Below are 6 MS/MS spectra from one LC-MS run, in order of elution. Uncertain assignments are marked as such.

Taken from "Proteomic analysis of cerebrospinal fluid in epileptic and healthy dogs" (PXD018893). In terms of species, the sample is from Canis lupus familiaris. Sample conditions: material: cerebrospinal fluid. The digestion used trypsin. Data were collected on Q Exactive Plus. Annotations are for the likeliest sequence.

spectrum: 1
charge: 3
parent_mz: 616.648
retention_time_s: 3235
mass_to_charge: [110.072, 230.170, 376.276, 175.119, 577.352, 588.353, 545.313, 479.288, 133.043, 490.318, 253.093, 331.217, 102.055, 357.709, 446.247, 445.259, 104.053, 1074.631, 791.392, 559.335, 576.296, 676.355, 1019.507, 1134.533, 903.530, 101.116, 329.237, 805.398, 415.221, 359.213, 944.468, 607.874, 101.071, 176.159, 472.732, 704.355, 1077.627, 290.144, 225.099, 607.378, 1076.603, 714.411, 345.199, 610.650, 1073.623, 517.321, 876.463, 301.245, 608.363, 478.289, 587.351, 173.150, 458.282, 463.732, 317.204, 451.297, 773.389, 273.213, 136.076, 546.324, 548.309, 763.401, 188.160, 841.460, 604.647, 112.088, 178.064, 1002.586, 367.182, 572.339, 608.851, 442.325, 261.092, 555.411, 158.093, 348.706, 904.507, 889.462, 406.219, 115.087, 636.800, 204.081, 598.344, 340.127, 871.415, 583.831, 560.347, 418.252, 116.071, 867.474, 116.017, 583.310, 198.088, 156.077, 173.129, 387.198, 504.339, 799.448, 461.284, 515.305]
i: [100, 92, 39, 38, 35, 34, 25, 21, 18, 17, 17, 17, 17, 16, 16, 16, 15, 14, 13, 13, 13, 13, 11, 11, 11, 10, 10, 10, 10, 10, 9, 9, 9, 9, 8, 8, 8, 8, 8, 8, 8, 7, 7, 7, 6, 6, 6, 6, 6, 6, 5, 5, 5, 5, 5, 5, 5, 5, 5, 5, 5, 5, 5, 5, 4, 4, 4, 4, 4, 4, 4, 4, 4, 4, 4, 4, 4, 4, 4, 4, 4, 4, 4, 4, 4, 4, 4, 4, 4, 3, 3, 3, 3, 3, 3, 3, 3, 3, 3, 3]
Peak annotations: 376.276 is y1 | 490.318 is y2 | 577.352 is y3 | 714.411 is y4 | 357.709 is y4(2+) | 415.221 is y5(2+) | 944.468 is y6 | 472.732 is y6(2+) | 317.204 is b1 | 445.259 is b2 | 576.296 is b3 | 704.355 is b4 | 791.392 is b5 | 1019.507 is b7 | 1134.533 is b8 | 559.335 is y3-H2O | 348.706 is y4-H2O(2+) | 406.219 is y5-H2O(2+) | 463.732 is y6-H2O(2+) | 773.389 is b5-H2O | 548.309 is a3 | 763.401 is a5 | 610.650 is p-H2O(3+) | 340.127 is DHS internal | 101.071 is immonium Q | 104.053 is immonium M | 110.072 is immonium H | 230.170 is tag ion
Putative peptide: (tmt)-SQMQSLN(deam)DHSNK(tmt) (firm, 99%)
Modifications: a TMT 6/10/11-plex tag on the N-terminus, deamidation on N7 and a TMT 6/10/11-plex tag on K12
Chemical formula: C70[13C]8H128N20[15N]2O27S
Monoisotopic mass: 1846.9249 Da
Order not shown by the fragments: none

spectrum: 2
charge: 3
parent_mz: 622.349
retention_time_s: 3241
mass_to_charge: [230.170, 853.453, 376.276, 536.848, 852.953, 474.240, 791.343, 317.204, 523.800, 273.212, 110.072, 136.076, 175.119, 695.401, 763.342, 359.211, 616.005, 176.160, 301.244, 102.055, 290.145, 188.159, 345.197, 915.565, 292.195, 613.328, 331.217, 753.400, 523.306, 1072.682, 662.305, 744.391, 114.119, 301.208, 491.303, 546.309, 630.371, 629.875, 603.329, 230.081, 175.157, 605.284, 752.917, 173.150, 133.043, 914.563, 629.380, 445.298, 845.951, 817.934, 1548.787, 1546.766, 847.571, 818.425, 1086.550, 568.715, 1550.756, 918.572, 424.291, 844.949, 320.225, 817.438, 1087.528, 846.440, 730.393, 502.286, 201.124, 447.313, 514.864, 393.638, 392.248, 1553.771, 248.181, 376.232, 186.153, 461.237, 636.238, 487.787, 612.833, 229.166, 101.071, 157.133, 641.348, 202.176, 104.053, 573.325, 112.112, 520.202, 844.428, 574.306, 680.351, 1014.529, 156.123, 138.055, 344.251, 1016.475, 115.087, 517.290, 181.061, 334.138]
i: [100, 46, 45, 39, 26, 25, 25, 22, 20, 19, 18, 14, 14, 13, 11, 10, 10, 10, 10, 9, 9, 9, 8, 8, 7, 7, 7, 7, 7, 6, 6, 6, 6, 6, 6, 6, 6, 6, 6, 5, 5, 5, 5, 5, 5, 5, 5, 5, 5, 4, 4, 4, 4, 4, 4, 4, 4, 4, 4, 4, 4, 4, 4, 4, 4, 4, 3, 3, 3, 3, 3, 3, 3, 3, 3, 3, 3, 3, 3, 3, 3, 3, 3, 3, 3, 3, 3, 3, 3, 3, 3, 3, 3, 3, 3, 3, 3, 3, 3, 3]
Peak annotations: 376.276 is y1 | 847.571 is y3 | 424.291 is y3(2+) | 1072.682 is y5 | 536.848 is y5(2+) | 629.875 is y7(2+) | 695.401 is y8(2+) | 752.917 is y9(2+) | 359.211 is b1 | 474.240 is b2 | 605.284 is b3 | 662.305 is b4 | 791.343 is b5 | 1016.475 is b7 | 744.391 is b9(2+) | 331.217 is a1 | 616.005 is p-NH3(3+) | 101.071 is immonium Q | 102.055 is immonium E | 104.053 is immonium M | 230.170 is tag ion | 630.371 is y7(2+) M+1
Putative peptide: (tmt)-EDMGEPQNK(tmt)K(tmt) picked at isotope +2 (firm, 99%)
Modifications: a TMT 6/10/11-plex tag on the N-terminus, a TMT 6/10/11-plex tag on K9 and a TMT 6/10/11-plex tag on K10
Chemical formula: C71[13C]12H138N17[15N]3O25S
Monoisotopic mass: 1862.0176 Da
Protein match: SPARC (SPARCL1, A0A8P0PH25)
Order not shown by the fragments: P6-Q7, N8-K9

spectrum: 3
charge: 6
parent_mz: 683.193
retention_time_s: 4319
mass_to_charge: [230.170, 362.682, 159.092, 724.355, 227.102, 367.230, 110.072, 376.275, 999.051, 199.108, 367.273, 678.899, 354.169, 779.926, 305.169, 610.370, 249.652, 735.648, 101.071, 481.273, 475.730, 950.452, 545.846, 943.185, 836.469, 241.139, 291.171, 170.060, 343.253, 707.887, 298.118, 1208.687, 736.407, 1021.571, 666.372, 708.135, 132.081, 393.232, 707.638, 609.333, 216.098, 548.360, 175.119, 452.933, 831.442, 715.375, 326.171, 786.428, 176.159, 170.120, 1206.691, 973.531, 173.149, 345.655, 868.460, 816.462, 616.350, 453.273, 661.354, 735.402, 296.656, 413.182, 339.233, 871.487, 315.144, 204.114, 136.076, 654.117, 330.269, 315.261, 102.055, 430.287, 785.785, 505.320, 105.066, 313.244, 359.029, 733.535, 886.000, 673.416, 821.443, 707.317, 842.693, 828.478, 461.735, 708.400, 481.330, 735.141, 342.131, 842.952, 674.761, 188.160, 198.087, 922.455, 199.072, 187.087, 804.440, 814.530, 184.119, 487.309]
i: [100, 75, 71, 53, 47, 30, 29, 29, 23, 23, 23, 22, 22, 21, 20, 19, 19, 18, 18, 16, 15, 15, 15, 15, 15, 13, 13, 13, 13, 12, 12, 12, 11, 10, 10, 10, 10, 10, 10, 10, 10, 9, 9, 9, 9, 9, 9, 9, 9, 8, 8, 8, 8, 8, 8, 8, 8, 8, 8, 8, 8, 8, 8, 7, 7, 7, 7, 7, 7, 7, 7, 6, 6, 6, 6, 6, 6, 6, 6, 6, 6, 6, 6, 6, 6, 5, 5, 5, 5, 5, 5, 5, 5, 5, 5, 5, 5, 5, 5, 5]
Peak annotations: 376.275 is y1 | 733.535 is y2 | 367.273 is y2(2+) | 481.330 is y4(2+) | 545.846 is y5(2+) | 610.370 is y6(2+) | 678.899 is y7(2+) | 452.933 is y7(3+) | 736.407 is y8(2+) | 779.926 is y9(2+) | 836.469 is y10(2+) | 886.000 is y11(2+) | 999.051 is y13(2+) | 666.372 is y13(3+) | 828.478 is y15(3+) | 871.487 is y16(3+) | 943.185 is y18(3+) | 367.230 is b1 | 184.119 is b1(2+) | 481.273 is b2 | 241.139 is b2(2+) | 609.333 is b3 | 305.169 is b3(2+) | 724.355 is b4 | 362.682 is b4(2+) | 950.452 is b6 | 475.730 is b6(2+) | 296.656 is b3-NH3(2+) | 354.169 is b4-NH3(2+) | 339.233 is a1 | 453.273 is a2 | 922.455 is a6 | 198.087 is QS-H2O internal | 199.108 is PE-CO internal | 216.098 is QS internal | 227.102 is PE internal | 315.144 is WQ internal | 326.171 is PEV internal | 342.131 is DPE internal | 413.182 is PEW internal | 487.309 is EK(tmt) internal | 616.350 is EEK(tmt) internal | 101.071 is immonium Q | 102.055 is immonium E | 110.072 is immonium H | 159.092 is immonium W | 230.170 is tag ion
Putative peptide: (tmt)-HNQDPEWQSQEEK(tmt)PEVISDHEEIDK(tmt)K(tmt) picked at isotope +3 (good, 95%)
Modifications: a TMT 6/10/11-plex tag on the N-terminus, a TMT 6/10/11-plex tag on K13, a TMT 6/10/11-plex tag on K25 and a TMT 6/10/11-plex tag on K26
Chemical formula: C167[13C]16H284N42[15N]4O59
Monoisotopic mass: 4090.1055 Da
Protein match: SPARC (SPARCL1, A0A8P0PH25)
Order not shown by the fragments: P5-E6, W7-Q8, S9-Q10, E12-K13, P14-E15, I23-D24

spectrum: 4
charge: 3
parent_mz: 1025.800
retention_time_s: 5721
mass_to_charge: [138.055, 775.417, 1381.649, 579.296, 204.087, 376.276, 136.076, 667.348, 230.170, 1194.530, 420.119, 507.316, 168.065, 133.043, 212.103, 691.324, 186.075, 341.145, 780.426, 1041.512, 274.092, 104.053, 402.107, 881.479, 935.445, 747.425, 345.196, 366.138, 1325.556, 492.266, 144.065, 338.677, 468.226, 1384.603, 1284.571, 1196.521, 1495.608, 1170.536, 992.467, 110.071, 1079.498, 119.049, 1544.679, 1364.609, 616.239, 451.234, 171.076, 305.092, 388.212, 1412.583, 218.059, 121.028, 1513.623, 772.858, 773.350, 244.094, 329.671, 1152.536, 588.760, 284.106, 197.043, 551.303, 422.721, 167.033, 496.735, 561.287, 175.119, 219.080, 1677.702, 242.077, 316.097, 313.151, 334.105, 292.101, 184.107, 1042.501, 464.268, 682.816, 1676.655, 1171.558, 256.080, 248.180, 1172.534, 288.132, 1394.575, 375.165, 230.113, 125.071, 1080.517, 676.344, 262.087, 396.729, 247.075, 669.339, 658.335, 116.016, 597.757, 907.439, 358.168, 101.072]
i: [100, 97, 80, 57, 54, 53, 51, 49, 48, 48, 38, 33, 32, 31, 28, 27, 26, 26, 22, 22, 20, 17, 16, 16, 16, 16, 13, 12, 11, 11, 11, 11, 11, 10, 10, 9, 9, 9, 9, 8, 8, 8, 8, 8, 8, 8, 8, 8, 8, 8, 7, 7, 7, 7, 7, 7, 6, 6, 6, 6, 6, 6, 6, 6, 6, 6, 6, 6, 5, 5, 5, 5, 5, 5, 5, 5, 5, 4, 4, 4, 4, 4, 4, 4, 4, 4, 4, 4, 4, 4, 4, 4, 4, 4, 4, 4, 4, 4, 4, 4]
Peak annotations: 376.276 is y1 | 507.316 is y2 | 667.348 is y3 | 780.426 is y4 | 881.479 is y5 | 1041.512 is y6 | 1170.536 is y7 | 1284.571 is y8 | 1381.649 is y9 | 691.324 is y9(2+) | 772.858 is y10(2+) | 345.196 is b1 | 492.266 is b2 | 579.296 is b3 | 676.344 is b4 | 775.417 is b5 | 935.445 is b6 | 992.467 is b7 | 1079.498 is b8 | 1194.530 is b9 | 1152.536 is y7-H2O | 1364.609 is y9-NH3 | 682.816 is y9-NH3(2+) | 561.287 is b3-H2O | 658.335 is b4-H2O | 464.268 is a2 | 551.303 is a3 | 747.425 is a5 | 184.107 is PN-CO internal | 212.103 is PN internal | 218.059 is C(cam)G internal | 244.094 is NE internal | 262.087 is C(cam)T internal | 305.092 is C(cam)GS internal | 341.145 is PNE internal | 375.165 is YPN internal | 420.119 is C(cam)GSD internal | 616.239 is PVC(cam)GSD internal | 104.053 is immonium M | 133.043 is immonium C(cam) | 136.076 is immonium Y | 230.170 is tag ion
Putative peptide: (tmt)-DFSPVC(cam)GSDM(ox)STYPNEC(cam)TLC(cam)MK(tmt) picked at isotope +2 (good, 90%)
Modifications: a TMT 6/10/11-plex tag on the N-terminus, carbamidomethylation on C6, oxidation on M10, carbamidomethylation on C17, carbamidomethylation on C20 and a TMT 6/10/11-plex tag on K22
Chemical formula: C122[13C]8H203N29[15N]2O44S5
Monoisotopic mass: 3072.3413 Da
Protein match: Serine protease inhibitor Kazal-type 1 (HOPX, A0A8C0PCH7)
Order not shown by the fragments: M10-T12

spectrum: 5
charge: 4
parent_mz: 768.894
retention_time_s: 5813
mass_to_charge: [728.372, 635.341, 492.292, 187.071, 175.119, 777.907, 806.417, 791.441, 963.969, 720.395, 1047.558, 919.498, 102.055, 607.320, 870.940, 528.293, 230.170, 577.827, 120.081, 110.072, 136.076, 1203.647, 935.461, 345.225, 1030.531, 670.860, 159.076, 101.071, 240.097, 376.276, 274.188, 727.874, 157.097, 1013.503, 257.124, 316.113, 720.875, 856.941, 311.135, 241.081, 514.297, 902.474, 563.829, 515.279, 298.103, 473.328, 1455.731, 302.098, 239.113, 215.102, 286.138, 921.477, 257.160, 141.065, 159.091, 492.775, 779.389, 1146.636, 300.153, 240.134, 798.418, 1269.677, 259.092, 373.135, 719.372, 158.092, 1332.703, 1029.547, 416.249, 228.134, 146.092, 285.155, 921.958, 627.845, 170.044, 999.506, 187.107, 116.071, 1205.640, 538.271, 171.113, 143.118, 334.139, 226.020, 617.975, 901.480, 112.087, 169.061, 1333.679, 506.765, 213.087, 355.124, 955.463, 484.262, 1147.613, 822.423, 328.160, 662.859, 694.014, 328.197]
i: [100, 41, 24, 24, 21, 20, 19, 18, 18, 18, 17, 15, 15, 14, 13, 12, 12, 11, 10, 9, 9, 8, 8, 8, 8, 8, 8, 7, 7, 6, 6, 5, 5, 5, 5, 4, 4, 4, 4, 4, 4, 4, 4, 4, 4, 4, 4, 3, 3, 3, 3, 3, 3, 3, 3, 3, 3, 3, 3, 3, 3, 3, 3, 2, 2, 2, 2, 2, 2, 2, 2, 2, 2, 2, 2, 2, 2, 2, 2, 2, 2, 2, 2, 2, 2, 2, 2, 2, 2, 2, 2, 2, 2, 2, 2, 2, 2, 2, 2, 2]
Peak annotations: 175.119 is y1 | 274.188 is y2 | 345.225 is y3 | 492.292 is y4 | 607.320 is y5 | 791.441 is y7 | 919.498 is y8 | 1047.558 is y9 | 1146.636 is y10 | 1203.647 is y11 | 492.775 is b9(2+) | 528.293 is b10(2+) | 577.827 is b11(2+) | 1269.677 is b12 | 635.341 is b12(2+) | 670.860 is b13(2+) | 1455.731 is b14 | 728.372 is b14(2+) | 777.907 is b15(2+) | 806.417 is b16(2+) | 870.940 is b17(2+) | 935.461 is b18(2+) | 963.969 is b19(2+) | 1013.503 is b20(2+) | 158.092 is y1-NH3 | 257.160 is y2-NH3 | 328.197 is y3-NH3 | 901.480 is y8-H2O | 902.474 is y8-NH3 | 1029.547 is y9-H2O | 1030.531 is y9-NH3 | 515.279 is y9-H2O(2+) | 484.262 is b9-NH3(2+) | 719.372 is b14-H2O(2+) | 955.463 is b19-NH3(2+) | 143.118 is AV-CO internal | 157.097 is VG internal | 159.076 is DA-CO internal | 171.113 is AV internal | 187.071 is DA internal | 187.107 is VD-CO internal | 215.102 is VD internal | 228.134 is VQ internal | 241.081 is EE-H2O internal | 257.124 is QQ internal | 259.092 is EE internal | 285.155 is GVQ internal | 286.138 is AVD internal | 298.103 is GEE-H2O internal | 300.153 is ALD internal | 302.098 is DAD internal | 316.113 is GEE internal | 328.160 is QQA internal | 334.139 is DFA internal | 373.135 is GEEG internal | 101.071 is immonium Q | 102.055 is immonium E | 112.087 is immonium R-NH3 | 120.081 is immonium F | 230.170 is tag ion
Putative peptide: (tmt)-GSRP(ox)GAVGGAVDADVGEEGVQQALDFAVR (fair, 65%)

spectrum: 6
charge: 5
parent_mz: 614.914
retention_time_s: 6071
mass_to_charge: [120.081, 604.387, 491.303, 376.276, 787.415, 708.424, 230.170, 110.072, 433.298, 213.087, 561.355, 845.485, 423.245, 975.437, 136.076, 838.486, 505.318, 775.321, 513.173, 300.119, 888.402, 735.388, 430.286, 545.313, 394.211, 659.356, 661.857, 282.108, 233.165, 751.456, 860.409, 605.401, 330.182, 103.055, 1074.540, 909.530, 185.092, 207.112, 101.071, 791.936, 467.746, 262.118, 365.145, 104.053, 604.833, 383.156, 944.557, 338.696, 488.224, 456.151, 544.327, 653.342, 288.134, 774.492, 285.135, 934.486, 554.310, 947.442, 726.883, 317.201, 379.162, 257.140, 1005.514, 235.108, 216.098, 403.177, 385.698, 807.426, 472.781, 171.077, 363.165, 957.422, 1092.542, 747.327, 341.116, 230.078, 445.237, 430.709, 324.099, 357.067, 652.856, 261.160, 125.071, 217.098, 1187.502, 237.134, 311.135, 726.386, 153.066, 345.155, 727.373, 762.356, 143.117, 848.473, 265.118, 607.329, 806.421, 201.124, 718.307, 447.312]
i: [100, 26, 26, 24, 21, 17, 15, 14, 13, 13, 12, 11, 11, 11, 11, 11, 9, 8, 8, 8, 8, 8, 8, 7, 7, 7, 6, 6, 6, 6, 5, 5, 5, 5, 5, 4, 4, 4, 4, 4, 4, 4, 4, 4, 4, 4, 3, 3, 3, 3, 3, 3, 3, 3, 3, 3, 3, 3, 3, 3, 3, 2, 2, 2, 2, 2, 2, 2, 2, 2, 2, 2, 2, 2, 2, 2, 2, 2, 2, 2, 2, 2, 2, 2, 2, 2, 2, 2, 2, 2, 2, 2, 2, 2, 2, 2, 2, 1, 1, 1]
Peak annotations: 376.276 is y1 | 433.298 is y2 | 561.355 is y3 | 708.424 is y4 | 845.485 is y5 | 423.245 is y5(2+) | 944.557 is y6 | 472.781 is y6(2+) | 554.310 is y7(2+) | 604.833 is y8(2+) | 661.857 is y9(2+) | 735.388 is y10(2+) | 791.936 is y11(2+) | 848.473 is y12(2+) | 403.177 is b3 | 718.307 is b6 | 775.321 is b7 | 888.402 is b8 | 975.437 is b9 | 488.224 is b9(2+) | 544.327 is y3-NH3 | 652.856 is y9-H2O(2+) | 653.342 is y9-NH3(2+) | 726.386 is y10-H2O(2+) | 726.883 is y10-NH3(2+) | 379.162 is b7-H2O(2+) | 957.422 is b9-H2O | 747.327 is a7 | 860.409 is a8 | 947.442 is a9 | 185.092 is SP internal | 201.124 is IS internal | 213.087 is PD internal | 216.098 is NT internal | 233.165 is LF-CO internal | 237.134 is VH internal | 257.140 is HF-CO internal | 261.160 is LF internal | 262.118 is FN internal | 265.118 is TY internal | 282.108 is SPD-H2O internal | 285.135 is HF internal | 300.119 is SPD internal | 345.155 is FNT-H2O internal | 363.165 is FNT internal | 101.071 is immonium Q | 104.053 is immonium M | 110.072 is immonium H | 120.081 is immonium F | 136.076 is immonium Y | 230.170 is tag ion
Putative peptide: MDRPMSGISPDSTLLFNTYVHFQGK(tmt) (firm, 99%)
Modifications: a TMT 6/10/11-plex tag on K25
Chemical formula: C134[13C]4H213N34[15N]O40S2
Monoisotopic mass: 3069.5255 Da
Order not shown by the fragments: M1-R3, P4-S6, P10-T13